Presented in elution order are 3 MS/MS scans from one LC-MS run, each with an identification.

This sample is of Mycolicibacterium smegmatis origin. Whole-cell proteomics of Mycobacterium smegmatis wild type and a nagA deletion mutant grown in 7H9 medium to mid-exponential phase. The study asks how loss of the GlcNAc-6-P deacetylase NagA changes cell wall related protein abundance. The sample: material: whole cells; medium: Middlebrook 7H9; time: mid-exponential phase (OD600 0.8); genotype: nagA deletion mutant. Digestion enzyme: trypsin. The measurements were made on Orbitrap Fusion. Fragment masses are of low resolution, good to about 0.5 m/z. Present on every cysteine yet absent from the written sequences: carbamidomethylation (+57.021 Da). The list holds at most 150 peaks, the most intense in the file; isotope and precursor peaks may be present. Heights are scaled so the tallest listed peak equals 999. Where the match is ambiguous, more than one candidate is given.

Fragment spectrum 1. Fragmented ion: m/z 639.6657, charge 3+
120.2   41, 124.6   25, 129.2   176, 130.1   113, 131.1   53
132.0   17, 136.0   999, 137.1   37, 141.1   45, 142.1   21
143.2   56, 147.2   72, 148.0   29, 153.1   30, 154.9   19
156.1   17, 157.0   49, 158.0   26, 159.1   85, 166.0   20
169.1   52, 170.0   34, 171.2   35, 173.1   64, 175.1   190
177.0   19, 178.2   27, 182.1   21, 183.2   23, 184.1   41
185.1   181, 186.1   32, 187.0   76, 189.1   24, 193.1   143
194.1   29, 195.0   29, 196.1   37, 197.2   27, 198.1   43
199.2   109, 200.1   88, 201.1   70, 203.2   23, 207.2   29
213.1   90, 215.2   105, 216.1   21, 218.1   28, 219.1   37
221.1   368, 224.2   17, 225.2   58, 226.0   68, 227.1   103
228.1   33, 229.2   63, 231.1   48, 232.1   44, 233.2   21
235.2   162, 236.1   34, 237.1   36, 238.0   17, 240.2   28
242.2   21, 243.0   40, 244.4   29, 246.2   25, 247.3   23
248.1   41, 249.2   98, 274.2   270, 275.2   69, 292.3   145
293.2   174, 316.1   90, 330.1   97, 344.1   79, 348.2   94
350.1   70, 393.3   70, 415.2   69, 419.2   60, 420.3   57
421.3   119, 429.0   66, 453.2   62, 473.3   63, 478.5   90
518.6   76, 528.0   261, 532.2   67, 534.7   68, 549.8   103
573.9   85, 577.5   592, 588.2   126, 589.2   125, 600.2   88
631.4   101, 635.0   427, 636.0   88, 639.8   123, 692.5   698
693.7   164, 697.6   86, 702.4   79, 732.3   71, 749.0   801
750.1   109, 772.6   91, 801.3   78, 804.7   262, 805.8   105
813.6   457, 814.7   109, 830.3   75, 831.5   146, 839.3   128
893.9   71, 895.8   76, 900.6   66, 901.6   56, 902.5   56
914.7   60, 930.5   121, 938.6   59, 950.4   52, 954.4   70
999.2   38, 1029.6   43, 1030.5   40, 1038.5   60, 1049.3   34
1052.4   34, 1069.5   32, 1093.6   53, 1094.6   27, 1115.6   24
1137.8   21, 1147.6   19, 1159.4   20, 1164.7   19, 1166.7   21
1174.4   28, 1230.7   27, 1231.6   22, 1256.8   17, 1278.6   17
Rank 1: AGYEIDDVVVNAATRPAR - 99%
Mods: none
Elemental formula: C82H133N25O28
Mass error: +0.0 ppm
Ion assignments: [(175.1, "y1"), (246.2, "y2"), (600.2, "y5"), (478.5, "y9²⁺"), (528.0, "y10²⁺"), (577.5, "y11²⁺"), (635.0, "y12²⁺"), (692.5, "y13²⁺"), (749.0, "y14²⁺"), (813.6, "y15²⁺"), (129.2, "b2"), (292.3, "b3"), (421.3, "b4"), (588.2, "b11²⁺"), (804.7, "y15-H2O²⁺"), (274.2, "b3-H2O"), (631.4, "b6-H2O"), (136.0, "imm. Y")]

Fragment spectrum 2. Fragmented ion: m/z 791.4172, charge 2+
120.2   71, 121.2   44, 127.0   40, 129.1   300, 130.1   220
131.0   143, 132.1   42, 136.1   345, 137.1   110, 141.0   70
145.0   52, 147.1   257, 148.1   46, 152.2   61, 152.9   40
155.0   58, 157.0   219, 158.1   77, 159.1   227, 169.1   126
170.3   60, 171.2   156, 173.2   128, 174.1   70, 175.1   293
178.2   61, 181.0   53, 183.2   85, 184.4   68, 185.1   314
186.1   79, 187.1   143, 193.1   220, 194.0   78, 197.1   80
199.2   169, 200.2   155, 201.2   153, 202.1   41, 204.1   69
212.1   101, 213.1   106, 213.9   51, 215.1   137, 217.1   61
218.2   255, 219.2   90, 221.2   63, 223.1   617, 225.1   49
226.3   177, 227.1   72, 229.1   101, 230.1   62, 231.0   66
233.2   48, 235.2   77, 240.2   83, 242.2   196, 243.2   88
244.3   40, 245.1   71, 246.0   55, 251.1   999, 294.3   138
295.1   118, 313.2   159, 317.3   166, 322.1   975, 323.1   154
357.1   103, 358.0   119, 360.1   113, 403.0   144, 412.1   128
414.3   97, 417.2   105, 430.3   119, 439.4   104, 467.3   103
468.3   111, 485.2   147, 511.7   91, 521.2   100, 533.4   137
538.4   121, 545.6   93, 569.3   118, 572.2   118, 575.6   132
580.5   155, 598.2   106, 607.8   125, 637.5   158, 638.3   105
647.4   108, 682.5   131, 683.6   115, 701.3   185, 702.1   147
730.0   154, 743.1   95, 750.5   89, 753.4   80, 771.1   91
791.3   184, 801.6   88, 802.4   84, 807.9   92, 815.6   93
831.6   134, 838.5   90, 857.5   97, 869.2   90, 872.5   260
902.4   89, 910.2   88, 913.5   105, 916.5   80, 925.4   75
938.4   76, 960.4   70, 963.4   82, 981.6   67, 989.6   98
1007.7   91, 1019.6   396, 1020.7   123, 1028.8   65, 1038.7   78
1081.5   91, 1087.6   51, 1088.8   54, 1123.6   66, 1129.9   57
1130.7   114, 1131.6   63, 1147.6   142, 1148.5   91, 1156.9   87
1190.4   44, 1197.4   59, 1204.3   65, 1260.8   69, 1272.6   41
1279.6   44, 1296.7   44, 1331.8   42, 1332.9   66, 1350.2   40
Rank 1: SYALQFAQNELVAK - 99%
Mods: none
Elemental formula: C72H112N18O22
Mass error: -0.0 ppm
Ion assignments: [(147.1, "y1"), (218.2, "y2"), (317.3, "y3"), (430.3, "y4"), (872.5, "y8"), (1019.6, "y9"), (1147.6, "y10"), (1260.8, "y11"), (1331.8, "y12"), (251.1, "b2"), (322.1, "b3"), (129.1, "y1-H2O"), (233.2, "b2-H2O"), (417.2, "b4-H2O"), (223.1, "a2"), (294.3, "a3"), (120.2, "imm. F"), (136.1, "imm. Y"), (1020.7, "y9 M+1"), (1148.5, "y10 M+1")]

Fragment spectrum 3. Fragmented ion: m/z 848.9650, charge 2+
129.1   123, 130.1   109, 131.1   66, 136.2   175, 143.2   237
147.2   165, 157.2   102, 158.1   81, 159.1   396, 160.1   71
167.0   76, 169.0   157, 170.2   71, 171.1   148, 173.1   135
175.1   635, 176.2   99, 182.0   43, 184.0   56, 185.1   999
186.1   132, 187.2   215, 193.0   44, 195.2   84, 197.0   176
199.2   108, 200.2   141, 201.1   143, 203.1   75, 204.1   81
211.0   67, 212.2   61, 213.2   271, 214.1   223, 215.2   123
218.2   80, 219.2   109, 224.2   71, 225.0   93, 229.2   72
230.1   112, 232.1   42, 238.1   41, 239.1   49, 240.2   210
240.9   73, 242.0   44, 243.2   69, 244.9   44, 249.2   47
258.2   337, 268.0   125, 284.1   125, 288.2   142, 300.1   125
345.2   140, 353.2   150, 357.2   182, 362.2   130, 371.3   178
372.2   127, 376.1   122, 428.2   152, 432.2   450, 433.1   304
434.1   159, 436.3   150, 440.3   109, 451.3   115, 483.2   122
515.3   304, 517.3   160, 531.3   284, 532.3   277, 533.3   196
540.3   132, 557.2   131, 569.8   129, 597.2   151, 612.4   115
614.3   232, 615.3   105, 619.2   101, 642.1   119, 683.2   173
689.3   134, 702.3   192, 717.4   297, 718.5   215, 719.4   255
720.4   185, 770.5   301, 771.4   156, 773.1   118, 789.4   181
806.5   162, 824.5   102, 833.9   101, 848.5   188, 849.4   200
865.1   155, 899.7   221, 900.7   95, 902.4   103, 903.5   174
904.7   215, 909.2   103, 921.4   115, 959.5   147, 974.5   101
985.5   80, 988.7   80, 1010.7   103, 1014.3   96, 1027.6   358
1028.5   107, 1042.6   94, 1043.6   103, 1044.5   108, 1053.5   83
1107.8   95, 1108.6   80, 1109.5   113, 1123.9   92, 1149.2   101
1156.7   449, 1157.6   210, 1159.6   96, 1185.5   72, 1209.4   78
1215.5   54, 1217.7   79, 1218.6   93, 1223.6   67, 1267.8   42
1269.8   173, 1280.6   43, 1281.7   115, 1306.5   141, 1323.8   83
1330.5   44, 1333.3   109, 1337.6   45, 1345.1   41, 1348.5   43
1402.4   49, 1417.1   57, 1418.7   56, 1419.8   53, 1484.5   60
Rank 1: GIEQLEQEGVVQVLR - 99%
Mods: none
Elemental formula: C73H125N21O25
Mass error: -0.1 ppm
Ion assignments: [(175.1, "y1"), (288.2, "y2"), (515.3, "y4"), (614.3, "y5"), (770.5, "y7"), (899.7, "y8"), (1027.6, "y9"), (1156.7, "y10"), (1269.8, "y11"), (171.1, "b2"), (300.1, "b3"), (428.2, "b4"), (143.2, "a2"), (615.3, "y5 M+1"), (771.4, "y7 M+1"), (900.7, "y8 M+1"), (1028.5, "y9 M+1"), (1157.6, "y10 M+1")]